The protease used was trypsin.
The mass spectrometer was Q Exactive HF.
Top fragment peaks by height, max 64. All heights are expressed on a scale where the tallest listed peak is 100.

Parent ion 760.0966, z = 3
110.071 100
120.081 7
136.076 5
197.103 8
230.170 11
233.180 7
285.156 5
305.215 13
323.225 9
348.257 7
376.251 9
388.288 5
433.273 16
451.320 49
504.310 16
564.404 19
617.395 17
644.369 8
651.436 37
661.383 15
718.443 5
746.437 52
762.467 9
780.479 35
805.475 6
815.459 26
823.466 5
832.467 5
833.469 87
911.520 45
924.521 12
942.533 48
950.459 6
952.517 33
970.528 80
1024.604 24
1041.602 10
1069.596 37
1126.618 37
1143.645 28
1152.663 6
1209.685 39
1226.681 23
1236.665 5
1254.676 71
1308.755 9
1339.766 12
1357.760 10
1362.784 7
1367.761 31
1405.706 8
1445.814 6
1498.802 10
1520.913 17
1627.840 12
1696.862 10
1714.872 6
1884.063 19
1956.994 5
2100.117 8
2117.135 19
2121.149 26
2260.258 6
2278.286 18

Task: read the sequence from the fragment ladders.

The 3+ precursor ion, m/z 760.0966, has neutral mass 2277.268 Da.

y ladder, read from the C-terminal end, beginning with water plus a proton (19.018):
y1 451.320: +432.302 = K(+304.21)
y2 564.404: +113.084 = L/I
y3 651.436: +87.032 = S
y4 780.479: +129.043 = E
y5 911.520: +131.041 = M
y6 1024.604: +113.084 = L/I
y7 1152.663: +128.059 = Q
y8 1209.685: +57.022 = G
y9 1308.755: +99.070 = V
y10 1445.814: +137.059 = H
From the final y ion to the whole peptide (MH+): 832.46 = an unresolved gap

b series (read from the N-terminus; start 1.007, a proton):
b1 376.251: +375.244 = A with the terminal +304.21
b2 504.310: +128.059 = Q
b3 617.395: +113.085 = L/I
b4 746.437: +129.042 = E
b5 833.469: +87.032 = S
b6 970.528: +137.059 = H
b7 1069.596: +99.068 = V
b8 1126.618: +57.022 = G
b9 1254.676: +128.058 = Q
b10 1367.761: +113.085 = L/I
b11 1498.802: +131.041 = M
b12 1627.840: +129.038 = E
b13 1714.872: +87.032 = S
The whole peptide (MH+ - H2O) lies 545.39 above the last b ion, matching a mass that would fit K(+304.21) + L/I

Peptide: (+304.21)-AQLESHVGQLMESLK(+304.21) | calculated mass: 2277.265 Da. The mass differences alone cannot distinguish L from I.

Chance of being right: 99%
Annotation:
451.32	y1
564.40	y2
651.44	y3
780.48	y4
911.52	y5
1024.60	y6
1152.66	y7
1209.69	y8
1308.76	y9
1445.81	y10
376.25	b1
504.31	b2
617.40	b3
746.44	b4
833.47	b5
970.53	b6
1069.60	b7
1126.62	b8
1254.68	b9
1367.76	b10
1498.80	b11
1627.84	b12
1714.87	b13
762.47	y4-H2O
815.46	b5-H2O
952.52	b6-H2O
1236.67	b9-H2O
1696.86	b13-H2O
348.26	a1
718.44	a4
805.48	a5
942.53	a6
1041.60	a7
1226.68	a9
1339.77	a10
2278.29	precursor
285.16	VGQ internal
110.07	imm. H
305.22	tag ion